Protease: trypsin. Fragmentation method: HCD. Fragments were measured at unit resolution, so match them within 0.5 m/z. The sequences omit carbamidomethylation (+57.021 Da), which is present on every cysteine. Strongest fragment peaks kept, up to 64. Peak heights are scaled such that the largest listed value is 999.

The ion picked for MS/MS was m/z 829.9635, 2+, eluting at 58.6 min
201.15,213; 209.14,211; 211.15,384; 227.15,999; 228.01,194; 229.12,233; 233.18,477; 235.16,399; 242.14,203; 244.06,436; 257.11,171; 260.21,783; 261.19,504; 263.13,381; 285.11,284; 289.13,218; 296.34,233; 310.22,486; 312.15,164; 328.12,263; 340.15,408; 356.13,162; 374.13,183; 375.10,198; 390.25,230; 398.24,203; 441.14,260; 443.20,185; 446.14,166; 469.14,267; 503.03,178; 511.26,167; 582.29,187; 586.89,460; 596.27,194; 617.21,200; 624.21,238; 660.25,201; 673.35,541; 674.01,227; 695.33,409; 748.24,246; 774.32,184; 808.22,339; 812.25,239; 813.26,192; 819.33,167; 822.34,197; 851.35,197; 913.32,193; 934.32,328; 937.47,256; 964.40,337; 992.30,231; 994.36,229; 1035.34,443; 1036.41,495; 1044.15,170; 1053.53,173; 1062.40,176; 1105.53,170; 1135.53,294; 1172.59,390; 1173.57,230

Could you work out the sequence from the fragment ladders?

Neutral precursor mass: 1657.912 Da, from m/z 829.9635 at charge 2+.

The y ions, taken from the C-terminus, build up from water plus a proton (19.018):
y2 260.21: +241.19 = a gap (could be K/Q + L/I, in either order)
y3 375.10: +114.89 = D
y4 446.14: +71.04 = A
y? 851.35: +405.21 = a stretch of undetermined residues
y? 964.40: +113.05 = L/I
y? 1035.34: +70.94 = A
y? 1172.59: +137.25 = H
Last y ion to MH+: 486.33 = a stretch of undetermined residues

b ladder from the N-terminus, baseline proton = 1.007:
b2 227.15: +226.14 = a gap (could be E + P, or L/I + L/I, in either order)
b3 340.15: +113.00 = L/I
b5 624.21: +284.06 = a gap (could be F + H, or H + M(+15.99), or K/Q + R, in either order)
b6 695.33: +71.12 = A
b7 808.22: +112.89 = L/I

Between the cleavages of b 340.15 and y 1172.59, by the precursor mass: 147.19 = F

Sequence with mass gaps: [226.14]LFHAL[405.21]AD[241.19]. Read L as L or I.

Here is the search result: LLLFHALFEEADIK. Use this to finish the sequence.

- LL: calculated 226.168, observed 226.14
- FEE: calculated 405.154, observed 405.21
- IK: calculated 241.179, observed 241.19
Calculated mass 1657.908 Da; observed 1657.912 Da.

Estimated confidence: near certain, 99%
Explained peaks: 227.15 b2+; 260.21 y2+; 586.89 y10++; 1035.34 y9+; 695.33 b6+; 340.15 b3+; 1172.59 y10+; 808.22 b7+; 964.40 y8+; 469.14 b4-H2O+; 937.47 b8-H2O+; 624.21 b5+; 1173.57 y10+ M+1; 209.14 b2-H2O+; 242.14 y2-H2O+; 660.25 y11++; 375.10 y3+; 851.35 y7+; 596.27 a5+; 446.14 y4+; 312.15 a3+